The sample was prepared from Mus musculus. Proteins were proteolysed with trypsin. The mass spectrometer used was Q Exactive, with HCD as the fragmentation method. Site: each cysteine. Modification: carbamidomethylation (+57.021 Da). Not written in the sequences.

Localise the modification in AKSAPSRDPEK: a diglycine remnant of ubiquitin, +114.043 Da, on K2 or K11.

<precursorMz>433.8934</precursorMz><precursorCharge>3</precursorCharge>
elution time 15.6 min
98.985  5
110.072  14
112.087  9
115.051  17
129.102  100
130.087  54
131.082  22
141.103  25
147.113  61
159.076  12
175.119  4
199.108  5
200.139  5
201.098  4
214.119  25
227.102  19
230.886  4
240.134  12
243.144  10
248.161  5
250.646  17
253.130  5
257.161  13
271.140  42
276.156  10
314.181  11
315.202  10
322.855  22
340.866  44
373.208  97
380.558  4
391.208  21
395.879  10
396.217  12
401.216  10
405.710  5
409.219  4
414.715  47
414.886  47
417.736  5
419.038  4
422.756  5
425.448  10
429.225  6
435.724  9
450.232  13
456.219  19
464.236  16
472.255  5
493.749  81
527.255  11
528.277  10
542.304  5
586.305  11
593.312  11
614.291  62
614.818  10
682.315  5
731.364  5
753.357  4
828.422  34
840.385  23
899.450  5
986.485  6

With the modification on K2 there is a fit to y1 at 147.113, y3 at 373.208 and y9^2 at 493.749; with it on K11 there is not. K2 is the modified position, so the peptide reads AK[+114.0429]SAPSRDPEK.

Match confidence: 99%
Labelled peaks: immonium R-17 112.087 | y1-18 129.102 | y1-17 130.087 | y1 147.113 | y2 276.156 | b2 314.181 | y3 373.208 | b3 401.216 | y7-18^2 405.710 | y7^2 414.715 | y8^2 450.232 | internal PSRD 456.219 | b8^2 464.236 | b4 472.255 | y9^2 493.749 | y10^2 614.818 | internal PSRDPE 682.315 | y6 731.364 | y7 828.422 | y8 899.450 | y9 986.485